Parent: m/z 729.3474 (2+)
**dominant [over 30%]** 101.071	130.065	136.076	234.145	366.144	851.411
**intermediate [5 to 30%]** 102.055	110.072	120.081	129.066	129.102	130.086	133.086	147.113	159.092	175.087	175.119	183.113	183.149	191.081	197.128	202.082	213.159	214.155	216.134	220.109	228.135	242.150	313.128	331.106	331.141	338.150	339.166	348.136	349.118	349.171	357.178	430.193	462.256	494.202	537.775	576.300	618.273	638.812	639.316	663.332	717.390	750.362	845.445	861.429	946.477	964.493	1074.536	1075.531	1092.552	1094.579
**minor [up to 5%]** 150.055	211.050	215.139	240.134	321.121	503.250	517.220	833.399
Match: YW(ox)QLTSSNLDSK 75%
Neutral mass: 1456.680 Da
Labelled peaks: imm. Q (101.071), y_1-H2O (129.102), y_1-NH3 (130.086), imm. Y (136.076), y_1 (147.113), imm. W (159.092), int. LT-H2O (197.128), int. SN (202.082), int. QL-CO (214.155), int. LT (215.139), y_2-H2O (216.134), int. NL (228.135), y_2 (234.145), int. QL (242.150), int. W(ox)Q (331.141), a_2 (338.150), b_2-H2O (348.136), y_3 (349.171), b_2 (366.144), int. SNLD (430.193), y_4 (462.256), b_3 (494.202), y_10-H2O 2+ (537.775), y_5 (576.300), y_11-H2O 2+ (638.812), y_11-H2O 2+ 13C (639.316), y_6 (663.332), y_7 (750.362), y_8-H2O (833.399), y_8 (851.411), y_9-H2O (946.477), y_9 (964.493), y_10-H2O (1074.536), y_10-NH3 (1075.531), y_10 (1092.552)

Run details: The sample was obtained from Drosophila melanogaster. Digest: trypsin. The peptide ions were fragmented by HCD; the mass spectrometer was Q Exactive.